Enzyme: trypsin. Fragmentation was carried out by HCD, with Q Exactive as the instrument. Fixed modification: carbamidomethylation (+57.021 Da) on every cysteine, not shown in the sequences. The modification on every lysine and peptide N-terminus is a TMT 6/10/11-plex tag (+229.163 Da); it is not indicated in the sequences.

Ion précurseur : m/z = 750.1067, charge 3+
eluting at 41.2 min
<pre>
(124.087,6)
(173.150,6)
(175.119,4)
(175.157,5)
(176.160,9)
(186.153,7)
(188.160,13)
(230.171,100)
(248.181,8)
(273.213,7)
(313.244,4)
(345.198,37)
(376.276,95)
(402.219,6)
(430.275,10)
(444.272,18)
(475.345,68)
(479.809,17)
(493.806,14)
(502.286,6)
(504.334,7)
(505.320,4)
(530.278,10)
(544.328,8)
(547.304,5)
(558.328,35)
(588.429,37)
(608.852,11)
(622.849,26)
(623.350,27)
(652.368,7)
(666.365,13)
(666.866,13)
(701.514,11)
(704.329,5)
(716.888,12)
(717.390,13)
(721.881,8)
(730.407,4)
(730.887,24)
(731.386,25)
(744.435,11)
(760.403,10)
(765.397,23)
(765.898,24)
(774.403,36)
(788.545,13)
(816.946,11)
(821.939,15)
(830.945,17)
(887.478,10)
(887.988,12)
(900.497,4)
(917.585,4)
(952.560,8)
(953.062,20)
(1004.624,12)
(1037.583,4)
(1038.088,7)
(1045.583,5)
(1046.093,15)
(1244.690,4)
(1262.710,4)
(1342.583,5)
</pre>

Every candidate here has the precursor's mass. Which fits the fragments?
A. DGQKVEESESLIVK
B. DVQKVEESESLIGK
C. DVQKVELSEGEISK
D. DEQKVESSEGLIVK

Answer: A (DGQKVEESESLIVK). Matched b and y fragment ions: 21 for A, 4 for B, 4 for C and 9 for D.

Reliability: confident, 99%
Interpreted peaks:
ion	m/z
intact tag	230.171
b1	345.198
y1	376.276
b2	402.219
b4²⁺	444.272
y2	475.345
b5²⁺	493.806
a3	502.286
b3	530.278
b6²⁺	558.328
y3	588.429
b7²⁺	622.849
b7²⁺ 13C	623.350
b8²⁺	666.365
b8²⁺ 13C	666.866
y4	701.514
b9-H2O²⁺	721.881
b9²⁺	730.887
b9²⁺ 13C	731.386
parent-NH3³⁺	744.435
b10-H2O²⁺	765.397
b10-H2O²⁺ 13C	765.898
b10²⁺	774.403
y5	788.545
b11-H2O²⁺	821.939
b11²⁺	830.945
y6	917.585
y13²⁺	952.560
y7	1004.624
b7	1244.690
y9	1262.710